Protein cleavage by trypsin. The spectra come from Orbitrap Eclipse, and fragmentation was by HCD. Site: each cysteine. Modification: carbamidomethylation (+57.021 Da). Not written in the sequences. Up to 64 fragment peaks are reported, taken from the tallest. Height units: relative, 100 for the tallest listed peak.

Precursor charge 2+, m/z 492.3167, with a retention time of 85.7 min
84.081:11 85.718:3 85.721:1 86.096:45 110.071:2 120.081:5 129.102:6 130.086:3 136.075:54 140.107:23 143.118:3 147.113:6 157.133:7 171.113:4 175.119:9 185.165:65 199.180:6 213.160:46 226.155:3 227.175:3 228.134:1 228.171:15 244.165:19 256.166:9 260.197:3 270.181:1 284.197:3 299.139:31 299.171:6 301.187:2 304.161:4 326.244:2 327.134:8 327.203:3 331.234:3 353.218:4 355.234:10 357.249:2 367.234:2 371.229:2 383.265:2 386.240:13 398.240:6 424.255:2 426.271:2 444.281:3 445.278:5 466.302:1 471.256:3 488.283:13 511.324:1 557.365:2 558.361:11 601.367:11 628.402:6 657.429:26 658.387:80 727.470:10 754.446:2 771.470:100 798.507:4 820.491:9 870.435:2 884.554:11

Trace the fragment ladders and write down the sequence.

With m/z 492.3167 and charge 2+, the precursor has a neutral mass of 982.619 Da.

Series: y; read from: C-terminus; start: water plus a proton (19.018):
y1 175.119: +156.101 = R
y2 304.161: +129.042 = E
y ion 488.283: +184.122 = possibly A + L/I (order not shown)
y ion 601.367: +113.084 = L/I
y ion 658.387: +57.020 = G
y ion 771.470: +113.083 = L/I
y ion 884.554: +113.084 = L/I
What remains between the final y ion and the whole peptide (MH+)? 99.07 = V

b ions: N-terminus first, starting mass one proton (1.007):
b2 213.160: +212.153 = possibly L/I + V (order not shown)
b3 326.244: +113.084 = L/I
b4 383.265: +57.021 = G

The steps fix VLLGL<184.122>ER, where a mass stands for residues that they leave open. Mass does not tell L from I, so L stands for either.

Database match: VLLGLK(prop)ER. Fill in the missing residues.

Gap 184.122 -> K(prop) (184.121)
Its calculated mass is 982.618 Da, and the precursor gives 982.619.

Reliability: 0.90
Annotated peaks:
- 771.470: y6
- 658.387: y5
- 185.165: a2
- 213.160: b2
- 86.096: Imm-L/I
- 488.283: y3
- 386.240: y6 2+
- 601.367: y4
- 884.554: y7
- 355.234: int(GLK(prop))
- 175.119: y1
- 199.180: int(LL-CO)
- 304.161: y2
- 171.113: int(LG)
- 143.118: int(LG-CO)
- 284.197: int(LLG)
- 227.175: int(LL)
- 471.256: y3-NH3
- 754.446: y6-NH3
- 301.187: y4 2+
- 383.265: b4
- 326.244: b3